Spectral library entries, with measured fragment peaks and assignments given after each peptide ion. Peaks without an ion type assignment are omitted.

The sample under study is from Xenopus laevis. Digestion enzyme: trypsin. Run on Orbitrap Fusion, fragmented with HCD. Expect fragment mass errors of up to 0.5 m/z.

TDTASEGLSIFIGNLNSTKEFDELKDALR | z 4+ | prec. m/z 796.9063
> 1206.1	53 (y21^2+)
> 1106.6	71 (y9)
> 1105.8	89 (y19^2+)
> 1032.5	61 (y18^2+)
> 1004.4	8 (b28^3+)
> 990.5	57 (y27^3+)
> 975.7	100 (y17^2+ or b19^2+)
> 947.0	29 (y16^2+)
> 904.0	26 (y24^3+)
> 844.4	15 (y7 or b9-H2O)
> 775.5	10 (b8 or y20^3+)
> 688.5	14 (y18^3+)
> 602.3	7 (y5)
> 474.3	13 (y4)
> 371.2	13 (b4-H2O)
> 359.2	19 (y3)
> 318.1	19 (b3)
> 300.1	18 (b3-H2O)
> 217.1	38 (b2)
> 189.1	11 (a2)
Probability: 99%

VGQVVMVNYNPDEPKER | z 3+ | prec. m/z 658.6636
> 1491.7	10 (y12)
> 1360.6	9 (y11)
> 1262.5	24 (y10 M+1)
> 1261.6	36 (y10)
> 1148.5	17 (y9 M+1)
> 1147.4	19 (y9)
> 1087.6	15 (b10-NH3)
> 985.5	29 (y8 M+1)
> 984.4	48 (y8)
> 871.3	31 (y7 M+1)
> 870.4	100 (y7)
> 827.0	17 (b15-H2O^2+)
> 796.0	34 (y13^2+)
> 746.4	26 (y12^2+)
> 631.4	56 (y10^2+)
> 529.2	54 (y4)
> 483.2	27 (b5)
> 435.7	35 (y7^2+)
> 384.2	33 (b4)
> 367.1	23 (b4-NH3)
> 356.2	27 (a4)
> 287.1	42 (y2-NH3)
> 285.2	71 (b3)
> 175.1	47 (y1)
> 136.0	56 (Imm-Y)
> 129.1	72 (a2)
Probability: 99%

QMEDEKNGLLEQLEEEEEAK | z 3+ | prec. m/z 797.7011
> 1234.6	33 (y10 M+1)
> 1233.6	75 (y10)
> 1105.4	28 (y9 M+1)
> 1104.5	57 (y9)
> 1087.4	36 (b18^2+)
> 1002.4	29 (y17^2+)
> 977.4	64 (y8 M+1)
> 976.3	98 (y8)
> 863.3	100 (y7)
> 734.3	76 (y6)
> 605.2	60 (y5)
> 371.2	37 (b3-H2O)
> 329.2	26 (y3-H2O)
> 218.2	41 (y2)
> 147.1	60 (y1)
> 129.1	98 (y1-H2O)
Probability: 99%

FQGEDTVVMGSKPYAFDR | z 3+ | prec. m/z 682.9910
> 1270.6	39 (y11)
> 1172.5	43 (y10 M+1)
> 1171.5	48 (y10)
> 1040.5	59 (y9)
> 983.5	13 (y8)
> 896.6	19 (y7)
> 886.7	100 (y16^2+)
> 793.6	22 (y14^2+)
> 769.2	50 (y6 M+1)
> 768.3	82 (y6)
> 735.9	25 (y13^2+)
> 671.4	25 (y5)
> 586.4	26 (y10^2+)
> 316.1	16 (b3-NH3)
> 276.1	47 (b2)
> 259.1	28 (b2-NH3)
> 175.1	36 (y1)
> 136.1	28 (Imm-Y)
> 120.2	83 (Imm-F)
Probability: 99%